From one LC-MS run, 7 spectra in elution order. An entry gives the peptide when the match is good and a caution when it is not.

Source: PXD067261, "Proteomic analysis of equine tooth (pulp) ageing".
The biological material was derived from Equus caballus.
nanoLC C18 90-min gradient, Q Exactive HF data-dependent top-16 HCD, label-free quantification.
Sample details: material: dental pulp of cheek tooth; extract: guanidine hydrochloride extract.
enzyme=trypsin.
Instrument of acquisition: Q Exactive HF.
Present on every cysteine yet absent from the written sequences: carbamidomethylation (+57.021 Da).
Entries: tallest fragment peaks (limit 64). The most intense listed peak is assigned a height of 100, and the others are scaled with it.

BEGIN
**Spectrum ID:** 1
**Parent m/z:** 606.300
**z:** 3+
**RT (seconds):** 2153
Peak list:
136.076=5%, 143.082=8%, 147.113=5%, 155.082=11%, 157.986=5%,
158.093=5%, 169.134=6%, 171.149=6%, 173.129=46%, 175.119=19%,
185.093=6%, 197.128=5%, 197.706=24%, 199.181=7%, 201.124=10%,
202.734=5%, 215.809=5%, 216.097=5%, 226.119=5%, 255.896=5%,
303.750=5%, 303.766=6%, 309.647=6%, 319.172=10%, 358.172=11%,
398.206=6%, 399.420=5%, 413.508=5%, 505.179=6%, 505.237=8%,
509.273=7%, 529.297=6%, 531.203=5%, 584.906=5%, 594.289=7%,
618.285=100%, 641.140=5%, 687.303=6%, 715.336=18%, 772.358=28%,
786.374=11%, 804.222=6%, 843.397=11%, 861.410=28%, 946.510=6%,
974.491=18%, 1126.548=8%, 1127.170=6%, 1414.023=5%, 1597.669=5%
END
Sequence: GPP(ox)GP(ox)VGPP(ox)GLAGPP(ox)GESGR - 0.60 / GP(ox)P(ox)GPVGPP(ox)GLAGPP(ox)GESGR - 0.10 / GPP(ox)GPVGP(ox)P(ox)GLAGPP(ox)GESGR - 0.05 / something unlisted - 0.25
These differ only in where the modification sits.
Fragment matches (top candidate): y1 175.12; y3 319.17; y5 505.24; y6 618.29; y6^2+ 309.65; y7 715.34; y7^2+ 358.17; y8 772.36; y9 843.40; y12 1126.55; b2 155.08; b7 594.29; b10 861.41; b11 974.49; y1-NH3 158.09; y4-NH3^2+ 216.10; b9-H2O 786.37; int AGP 226.12; int PP(ox)GLAG 509.27

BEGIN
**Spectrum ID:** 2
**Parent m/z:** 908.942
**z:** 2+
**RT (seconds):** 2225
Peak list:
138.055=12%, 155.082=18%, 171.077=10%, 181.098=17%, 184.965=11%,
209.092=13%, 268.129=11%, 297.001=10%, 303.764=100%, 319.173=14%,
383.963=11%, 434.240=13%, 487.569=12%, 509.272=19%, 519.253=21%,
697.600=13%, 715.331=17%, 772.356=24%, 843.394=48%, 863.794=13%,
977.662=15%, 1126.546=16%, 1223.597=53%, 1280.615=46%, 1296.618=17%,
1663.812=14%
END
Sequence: GPP(ox)GP(ox)VGPP(ox)GLAGPP(ox)GESGR - 0.30 / GP(ox)P(ox)GPVGPP(ox)GLAGPP(ox)GESGR - 0.05 / something unlisted - 0.65
These differ only in where the modification sits.
Fragment matches (top candidate): y3 319.17; y7 715.33; y8 772.36; y9 843.39; y12 1126.55; y13 1223.60; y14 1280.62; b2 155.08; b3 268.13; b6-H2O 519.25; int P(ox)G 171.08; int PP(ox)GLAG 509.27

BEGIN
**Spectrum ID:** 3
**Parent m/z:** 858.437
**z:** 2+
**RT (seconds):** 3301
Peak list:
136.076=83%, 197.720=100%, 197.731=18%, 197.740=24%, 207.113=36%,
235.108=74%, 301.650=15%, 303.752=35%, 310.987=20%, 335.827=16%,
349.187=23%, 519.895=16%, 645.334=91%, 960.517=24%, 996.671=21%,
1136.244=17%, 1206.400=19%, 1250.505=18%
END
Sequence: YAASSYLTLTPAQW(ox)K - 0.35 / something unlisted - 0.65
Fragment matches: y2 349.19; y5 645.33; y8 960.52; b2 235.11; a2 207.11; Imm-Y 136.08

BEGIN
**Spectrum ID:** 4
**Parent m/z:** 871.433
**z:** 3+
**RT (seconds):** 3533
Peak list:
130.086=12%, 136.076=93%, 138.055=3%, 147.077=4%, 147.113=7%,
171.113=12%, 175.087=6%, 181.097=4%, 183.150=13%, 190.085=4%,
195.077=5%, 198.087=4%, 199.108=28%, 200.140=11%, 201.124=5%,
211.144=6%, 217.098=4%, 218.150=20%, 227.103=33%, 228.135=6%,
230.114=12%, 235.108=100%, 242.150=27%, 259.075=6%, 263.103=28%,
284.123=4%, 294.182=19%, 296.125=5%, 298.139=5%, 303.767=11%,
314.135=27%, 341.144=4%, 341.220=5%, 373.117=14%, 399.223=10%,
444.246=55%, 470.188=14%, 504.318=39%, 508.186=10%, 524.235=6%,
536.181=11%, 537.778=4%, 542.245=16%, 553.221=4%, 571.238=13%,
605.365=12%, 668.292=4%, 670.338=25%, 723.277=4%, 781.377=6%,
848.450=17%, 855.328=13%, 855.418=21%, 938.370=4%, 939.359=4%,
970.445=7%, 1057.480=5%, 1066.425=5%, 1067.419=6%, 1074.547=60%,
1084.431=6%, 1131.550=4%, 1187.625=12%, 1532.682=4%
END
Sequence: QM(ox)NYSTNTQIQVLPEGGETPIFK via the M+1 peak - 0.90
Calculated monoisotopic mass: 2610.2636 Da
Intensity explained: 41%
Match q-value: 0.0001
Fragment matches: y1 147.11; y2 294.18; y4 504.32; y5 605.37; y8 848.45; y10 1074.55; y10^2+ 537.78; y11 1187.63; b7 855.33; b9 1084.43; y1-NH3 130.09; b2-NH3 259.08; b3-NH3 373.12; b4-NH3 536.18; b6-H2O 723.28; b8-H2O 938.37; b8-NH3 939.36; b9-H2O 1066.43; b9-NH3 1067.42; int PEG 284.12; int PEGG 341.14; int IQV 341.22; int PEGGE 470.19; int PEGGET 571.24; Imm-Y 136.08

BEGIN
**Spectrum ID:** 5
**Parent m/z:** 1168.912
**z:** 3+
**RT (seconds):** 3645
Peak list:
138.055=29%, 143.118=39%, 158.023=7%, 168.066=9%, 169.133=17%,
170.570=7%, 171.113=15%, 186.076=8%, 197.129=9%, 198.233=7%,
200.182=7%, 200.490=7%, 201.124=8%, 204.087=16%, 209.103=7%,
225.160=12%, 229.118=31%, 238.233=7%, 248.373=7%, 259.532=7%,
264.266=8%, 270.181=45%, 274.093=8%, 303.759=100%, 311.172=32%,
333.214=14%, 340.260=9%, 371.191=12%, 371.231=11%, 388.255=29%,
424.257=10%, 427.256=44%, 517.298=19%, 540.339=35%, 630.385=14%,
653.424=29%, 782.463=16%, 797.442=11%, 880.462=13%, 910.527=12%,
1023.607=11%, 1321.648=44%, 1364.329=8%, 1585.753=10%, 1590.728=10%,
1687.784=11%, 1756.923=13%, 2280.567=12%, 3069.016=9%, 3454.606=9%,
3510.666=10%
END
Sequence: GLVEPVNIVDNGDGTHTVTYTPSQEGPYMVSVK via the M+1 peak - 0.50 / GLVEPVNIVDN(deam)GDGTHTVTYTPSQEGPYMVSVK - 0.05 / something unlisted - 0.45
The extra dalton could be deamidation or an isotope peak.
Fragment matches (top candidate): y3 333.21; y8 880.46; y12 1321.65; y14 1585.75; b2 171.11; b3 270.18; a2 143.12; int PVN 311.17; int PVNI 424.26

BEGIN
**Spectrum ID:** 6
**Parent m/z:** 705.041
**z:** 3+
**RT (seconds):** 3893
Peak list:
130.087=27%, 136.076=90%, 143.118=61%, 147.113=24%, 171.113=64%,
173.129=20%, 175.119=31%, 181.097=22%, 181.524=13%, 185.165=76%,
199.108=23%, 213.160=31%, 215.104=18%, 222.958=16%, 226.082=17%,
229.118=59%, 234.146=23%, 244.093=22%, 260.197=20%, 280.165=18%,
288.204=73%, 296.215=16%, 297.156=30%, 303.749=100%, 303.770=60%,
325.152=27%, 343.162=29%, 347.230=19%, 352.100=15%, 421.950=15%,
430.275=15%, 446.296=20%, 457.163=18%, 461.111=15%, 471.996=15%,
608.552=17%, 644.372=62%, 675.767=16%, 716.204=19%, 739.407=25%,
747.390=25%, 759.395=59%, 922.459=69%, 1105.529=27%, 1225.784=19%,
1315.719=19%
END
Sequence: Q(deam)NVVPTVVAVGSDVDADVLSK - 0.45 / QN(deam)VVPTVVAVGSDVDADVLSK - 0.45
These differ only in where the modification sits.
Fragment matches (top candidate): y1 147.11; y2 234.15; y3 347.23; y4 446.30; y7 747.39; y11 1105.53; b2 244.09; b3 343.16; b7 739.41; y1-NH3 130.09; b2-H2O 226.08; b3-H2O 325.15

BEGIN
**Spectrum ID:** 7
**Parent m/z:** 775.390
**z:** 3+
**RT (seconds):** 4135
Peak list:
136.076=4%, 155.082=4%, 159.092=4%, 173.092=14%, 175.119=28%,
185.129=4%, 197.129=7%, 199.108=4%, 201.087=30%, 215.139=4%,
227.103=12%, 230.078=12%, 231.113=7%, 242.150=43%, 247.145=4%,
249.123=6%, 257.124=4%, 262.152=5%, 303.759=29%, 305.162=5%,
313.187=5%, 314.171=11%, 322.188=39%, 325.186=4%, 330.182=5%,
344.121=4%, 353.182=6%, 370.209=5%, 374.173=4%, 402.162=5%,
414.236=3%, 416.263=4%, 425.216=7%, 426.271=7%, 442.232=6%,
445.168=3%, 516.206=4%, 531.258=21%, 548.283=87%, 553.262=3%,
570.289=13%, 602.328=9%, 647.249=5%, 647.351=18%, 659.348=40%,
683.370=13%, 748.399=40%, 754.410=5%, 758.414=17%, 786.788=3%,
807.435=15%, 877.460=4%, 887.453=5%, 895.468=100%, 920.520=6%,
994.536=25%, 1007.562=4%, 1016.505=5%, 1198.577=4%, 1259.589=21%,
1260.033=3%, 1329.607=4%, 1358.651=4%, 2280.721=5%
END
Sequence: AELQQIATNDNMVFTVPEFR via the M+1 peak - 0.99
Calculated monoisotopic mass: 2322.1314 Da
Intensity explained: 72%
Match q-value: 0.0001
Fragment matches: y1 175.12; y2 322.19; y4 548.28; y5 647.35; y6 748.40; y7 895.47; y8 994.54; b2 201.09; b3 314.17; b4 442.23; b5 570.29; b6 683.37; b7 754.41; b11 1198.58; b12 1329.61; y2-NH3 305.16; y4-NH3 531.26; y7-H2O 877.46; b5-NH3 553.26; a2 173.09; a4 414.24; int IA 185.13; int VP 197.13; int PE-CO 199.11; int PE 227.10; int ND 230.08; int FT-H2O 231.11; int LQ 242.15; int VF 247.15; int FT 249.12; int QQ 257.12; int QIA 313.19; int NDN 344.12; int LQQ 370.21; int PEF 374.17; int ATND 402.16; int TNDN 445.17